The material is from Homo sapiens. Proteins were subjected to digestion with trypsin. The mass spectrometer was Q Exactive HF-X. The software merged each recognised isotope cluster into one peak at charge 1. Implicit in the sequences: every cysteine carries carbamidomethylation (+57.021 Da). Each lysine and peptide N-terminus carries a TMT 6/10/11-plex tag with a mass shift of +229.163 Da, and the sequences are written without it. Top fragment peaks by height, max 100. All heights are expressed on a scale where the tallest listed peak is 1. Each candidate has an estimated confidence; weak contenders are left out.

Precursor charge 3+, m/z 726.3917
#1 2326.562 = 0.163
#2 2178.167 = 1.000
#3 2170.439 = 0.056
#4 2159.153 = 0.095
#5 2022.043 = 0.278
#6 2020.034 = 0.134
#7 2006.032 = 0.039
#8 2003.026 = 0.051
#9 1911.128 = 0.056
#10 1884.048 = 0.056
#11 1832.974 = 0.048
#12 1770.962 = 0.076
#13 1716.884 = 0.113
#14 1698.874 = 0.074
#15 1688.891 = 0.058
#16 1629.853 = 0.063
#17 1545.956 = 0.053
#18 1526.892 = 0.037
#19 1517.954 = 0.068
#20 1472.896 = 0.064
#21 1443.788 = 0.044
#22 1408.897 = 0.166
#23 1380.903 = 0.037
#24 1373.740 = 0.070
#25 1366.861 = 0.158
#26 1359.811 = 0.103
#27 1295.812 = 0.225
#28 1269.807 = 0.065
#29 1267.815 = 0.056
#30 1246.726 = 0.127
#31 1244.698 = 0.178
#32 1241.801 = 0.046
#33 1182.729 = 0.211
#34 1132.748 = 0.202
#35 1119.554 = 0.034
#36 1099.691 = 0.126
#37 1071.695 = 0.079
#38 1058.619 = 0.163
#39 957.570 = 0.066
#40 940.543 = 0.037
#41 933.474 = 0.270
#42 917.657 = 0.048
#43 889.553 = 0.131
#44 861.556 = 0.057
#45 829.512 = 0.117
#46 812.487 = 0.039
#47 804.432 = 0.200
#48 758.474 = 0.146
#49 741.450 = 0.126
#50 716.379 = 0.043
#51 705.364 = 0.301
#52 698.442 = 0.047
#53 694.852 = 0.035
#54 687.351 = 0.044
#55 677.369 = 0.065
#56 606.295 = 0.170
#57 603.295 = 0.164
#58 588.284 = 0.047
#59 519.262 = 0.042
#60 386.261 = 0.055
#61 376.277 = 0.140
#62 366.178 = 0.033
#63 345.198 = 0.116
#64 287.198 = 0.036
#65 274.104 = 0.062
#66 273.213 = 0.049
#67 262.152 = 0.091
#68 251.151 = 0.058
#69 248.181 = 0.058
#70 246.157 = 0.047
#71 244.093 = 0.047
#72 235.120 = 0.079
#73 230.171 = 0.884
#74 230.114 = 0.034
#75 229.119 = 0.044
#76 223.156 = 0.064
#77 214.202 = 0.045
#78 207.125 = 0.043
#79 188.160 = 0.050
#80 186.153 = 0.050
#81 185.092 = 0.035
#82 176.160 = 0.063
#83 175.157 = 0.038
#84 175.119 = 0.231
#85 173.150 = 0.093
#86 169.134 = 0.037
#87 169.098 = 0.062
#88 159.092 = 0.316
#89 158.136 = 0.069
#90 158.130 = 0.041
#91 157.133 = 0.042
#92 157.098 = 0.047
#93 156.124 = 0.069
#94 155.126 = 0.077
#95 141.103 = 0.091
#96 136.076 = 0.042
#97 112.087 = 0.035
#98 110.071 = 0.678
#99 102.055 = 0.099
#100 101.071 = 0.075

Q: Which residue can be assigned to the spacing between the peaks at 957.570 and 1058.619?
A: With a residue mass of 101.048, threonine (T) matches the gap of 101.049.

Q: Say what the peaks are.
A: 230.171 tag ion, 159.092 immonium W, 705.364 b5, 933.474 b7, 175.119 y1, 804.432 b6, 1244.698 y8, 606.295 b4, 1058.619 y7, 758.474 y4, 741.450 y4-NH3, 829.512 y5, 345.198 b1, 102.055 immonium E, 101.071 immonium Q, 1373.740 y9, 957.570 y6, 677.369 a5, 1832.974 y14, 588.284 b4-H2O, 687.351 b5-H2O, 519.262 b3, 812.487 y5-NH3, 940.543 y6-NH3, 112.087 immonium R-NH3, 1119.554 b8

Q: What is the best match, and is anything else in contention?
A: DSSSVVEWTQAPKER (prob. 99%)

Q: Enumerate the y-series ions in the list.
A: y1, y4, y5, y6, y7, y8, y9 and y14.

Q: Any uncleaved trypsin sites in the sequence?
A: 1 (after K13).

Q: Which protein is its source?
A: TBC1 domain family member 15 (TBC1D15, Q8TC07), residues 69 to 83.

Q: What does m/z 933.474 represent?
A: m/z 933.474 corresponds to b7, i.e. the first 7 residues (DSSSVVE), charge 1+.